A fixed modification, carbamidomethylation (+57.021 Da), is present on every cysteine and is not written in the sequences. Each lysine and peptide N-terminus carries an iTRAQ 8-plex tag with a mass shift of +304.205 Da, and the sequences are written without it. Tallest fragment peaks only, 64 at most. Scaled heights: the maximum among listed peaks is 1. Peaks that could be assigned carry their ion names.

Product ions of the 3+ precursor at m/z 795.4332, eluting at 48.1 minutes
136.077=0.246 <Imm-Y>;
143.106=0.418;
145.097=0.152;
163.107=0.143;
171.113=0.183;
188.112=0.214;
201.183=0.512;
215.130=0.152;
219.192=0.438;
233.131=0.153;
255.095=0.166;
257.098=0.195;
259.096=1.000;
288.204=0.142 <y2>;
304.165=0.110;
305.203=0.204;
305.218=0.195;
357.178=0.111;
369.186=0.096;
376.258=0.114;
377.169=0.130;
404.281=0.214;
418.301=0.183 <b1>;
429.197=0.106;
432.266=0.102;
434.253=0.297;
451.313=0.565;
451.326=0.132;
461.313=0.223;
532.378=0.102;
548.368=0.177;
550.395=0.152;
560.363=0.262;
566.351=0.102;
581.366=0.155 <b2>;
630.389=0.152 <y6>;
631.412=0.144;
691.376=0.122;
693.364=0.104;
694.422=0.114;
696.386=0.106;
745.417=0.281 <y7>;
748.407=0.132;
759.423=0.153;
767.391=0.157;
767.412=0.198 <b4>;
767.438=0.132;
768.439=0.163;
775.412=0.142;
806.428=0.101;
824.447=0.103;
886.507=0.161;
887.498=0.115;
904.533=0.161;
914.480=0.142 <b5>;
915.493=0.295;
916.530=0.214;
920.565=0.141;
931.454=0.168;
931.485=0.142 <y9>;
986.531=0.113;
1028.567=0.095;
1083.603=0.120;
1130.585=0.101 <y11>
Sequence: LYGEFLINAQGEDVVSGIR
Reliability: 0.90
Modifications: only the fixed ones
Chemical formula: C100[13C]7H170N27[15N]O33
Precursor mass error: +3.7 ppm
Bonds covered: 9 of 18
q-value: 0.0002
Source protein: Pyruvate, phosphate dikinase (Ahy_B01g055796, A0A445AX60)
Location: 300-318
Stretches of unproven order: G3-E4, L6-N8, A9-Q10, G11-E12, V14-G17, I18-R19

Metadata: Sample: Arachis hypogaea. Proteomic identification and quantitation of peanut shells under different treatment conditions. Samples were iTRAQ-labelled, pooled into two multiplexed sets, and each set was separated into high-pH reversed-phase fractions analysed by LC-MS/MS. Sample details: run type: fraction series; material: shell; extract: high-pH reversed-phase peptide fraction; itraq channels: mixed treatment conditions. The protease used was trypsin. Note that the instrument was TripleTOF 5600.